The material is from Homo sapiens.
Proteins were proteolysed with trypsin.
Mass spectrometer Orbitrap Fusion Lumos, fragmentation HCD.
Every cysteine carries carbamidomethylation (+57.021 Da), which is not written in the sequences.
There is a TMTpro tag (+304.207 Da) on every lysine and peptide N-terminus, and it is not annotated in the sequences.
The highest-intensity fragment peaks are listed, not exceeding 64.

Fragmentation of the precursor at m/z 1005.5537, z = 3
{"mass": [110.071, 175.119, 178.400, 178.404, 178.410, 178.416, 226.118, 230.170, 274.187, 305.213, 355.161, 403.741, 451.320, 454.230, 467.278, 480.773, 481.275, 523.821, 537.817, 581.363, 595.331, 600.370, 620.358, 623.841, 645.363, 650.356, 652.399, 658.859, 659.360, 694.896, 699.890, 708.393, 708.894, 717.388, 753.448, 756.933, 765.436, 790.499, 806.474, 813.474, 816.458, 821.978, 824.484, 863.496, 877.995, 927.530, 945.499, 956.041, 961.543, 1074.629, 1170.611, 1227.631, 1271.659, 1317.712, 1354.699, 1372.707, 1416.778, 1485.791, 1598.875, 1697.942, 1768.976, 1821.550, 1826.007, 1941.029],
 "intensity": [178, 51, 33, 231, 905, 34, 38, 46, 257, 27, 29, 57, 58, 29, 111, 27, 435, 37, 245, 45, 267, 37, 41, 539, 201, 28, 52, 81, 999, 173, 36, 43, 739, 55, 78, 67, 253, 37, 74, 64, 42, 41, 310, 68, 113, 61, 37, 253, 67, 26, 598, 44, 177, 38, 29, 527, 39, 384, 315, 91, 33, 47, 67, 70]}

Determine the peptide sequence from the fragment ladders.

In neutral form, the 3+ precursor at m/z 1005.5537 has a mass of 3013.639 Da.

Here is the y series, read from the C-terminus and starting from water plus a proton (19.018):
y1 175.119: +156.101 = R
y2 274.187: +99.068 = V
y 717.388: +443.201 = a gap, left open
y 816.458: +99.070 = V
y 945.499: +129.041 = E
y 1170.611: +225.112 = a gap consistent with P + Q
y 1271.659: +101.048 = T
y 1372.707: +101.048 = T
y 1485.791: +113.084 = L/I
y 1598.875: +113.084 = L/I
y 1697.942: +99.067 = V
y 1768.976: +71.034 = A
y 1826.007: +57.031 = G
y 1941.029: +115.022 = D
From: last y ion; to: whole peptide (MH+); difference: 1073.62 = a gap, left open

With a proton (1.007) as the starting point, the b ladder from the N-terminus reads:
b2 581.363: +580.356 = a gap consistent with L/I + Y, after taking off the terminal +304.21
b3 652.399: +71.036 = A
b4 753.448: +101.049 = T
b5 824.484: +71.036 = A
b6 961.543: +137.059 = H
b7 1074.629: +113.086 = L/I
b 1317.712: +243.083 = a gap consistent with D + Q, or E + N, or G + W
b 1416.778: +99.066 = V

Together the steps give <gap 580.356>ATAHLDGAVLLTT<gap 225.112>EV<gap 443.201>VR, with each open stretch written as its mass. I and L are not distinguished.

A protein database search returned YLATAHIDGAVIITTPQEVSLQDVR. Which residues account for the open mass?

Gap 580.356 -> [+304.2071]-YL (580.355)
Gap 225.112 -> PQ (225.111)
Gap 443.201 -> SLQD (443.202)
The whole peptide comes to 3013.641 Da, against 3013.639 measured.

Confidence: 0.99
Fragment annotation: 110.071 (Imm-H); 175.119 (y1); 226.118 (PQ internal); 274.187 (y2); 305.213 (cleaved tag); 355.161 (PQE internal); 454.230 (PQEV internal); 481.275 (b6^2+); 537.817 (b7^2+); 581.363 (b2); 595.331 (b8^2+); 623.841 (b9^2+); 650.356 (b10-H2O^2+); 652.399 (b3); 659.360 (b10^2+); 699.890 (b11-H2O^2+); 708.894 (b11^2+); 717.388 (y6); 753.448 (b4); 765.436 (b12^2+); 806.474 (b5-H2O); 816.458 (y7); 821.978 (b13^2+); 824.484 (b5); 863.496 (b14-H2O^2+); 945.499 (y8); 961.543 (b6); 1074.629 (b7); 1170.611 (y10); 1271.659 (y11); 1317.712 (b10); 1354.699 (y12-H2O); 1372.707 (y12); 1416.778 (b11); 1485.791 (y13); 1598.875 (y14); 1697.942 (y15); 1768.976 (y16); 1826.007 (y17); 1941.029 (y18)